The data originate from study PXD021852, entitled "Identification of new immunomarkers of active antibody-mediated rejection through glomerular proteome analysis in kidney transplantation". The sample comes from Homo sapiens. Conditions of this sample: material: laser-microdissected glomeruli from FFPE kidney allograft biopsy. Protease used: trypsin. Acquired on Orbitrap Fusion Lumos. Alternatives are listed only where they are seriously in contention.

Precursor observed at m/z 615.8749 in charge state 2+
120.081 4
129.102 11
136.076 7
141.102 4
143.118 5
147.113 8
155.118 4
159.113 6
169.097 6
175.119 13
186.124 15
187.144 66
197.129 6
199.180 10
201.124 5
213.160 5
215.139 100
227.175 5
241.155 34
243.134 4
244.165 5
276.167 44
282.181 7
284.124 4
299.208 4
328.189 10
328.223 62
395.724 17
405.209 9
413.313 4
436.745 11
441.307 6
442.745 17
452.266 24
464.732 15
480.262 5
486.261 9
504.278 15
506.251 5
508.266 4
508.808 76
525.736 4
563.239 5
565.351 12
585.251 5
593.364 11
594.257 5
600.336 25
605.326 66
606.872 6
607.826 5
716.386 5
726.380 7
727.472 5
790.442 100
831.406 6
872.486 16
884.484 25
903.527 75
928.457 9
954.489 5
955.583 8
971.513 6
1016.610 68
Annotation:
y1: 175.119
a2: 187.144
b2-18: 197.129
internal LL-28: 199.180
internal TV: 201.124
b2: 215.139
internal LL: 227.175
y2: 276.167
internal IK[Carbamidomethyl]: 299.208
b3: 328.223
y6^2+: 395.724
y3: 405.209
a4: 413.313
b4: 441.307
y7^2+: 452.266
y4: 504.278
y8^2+: 508.808
y9^2+: 565.351
y5: 605.326
parent-18^2+: 606.872
b6: 727.472
y6: 790.442
y7: 903.527
b8: 955.583
y8: 1016.610
Ranking:
#1 TLLIK[Carbamidomethyl]TVETR (prob. 90%)
Mass error: +0.7 ppm
Explained intensity: 70%
Backbone bonds with an ion: 9 of 9
From protein: Vimentin (VIM, P08670)
Residues: 441-450
Organism: Homo sapiens
Measured neutral mass: 1229.735 Da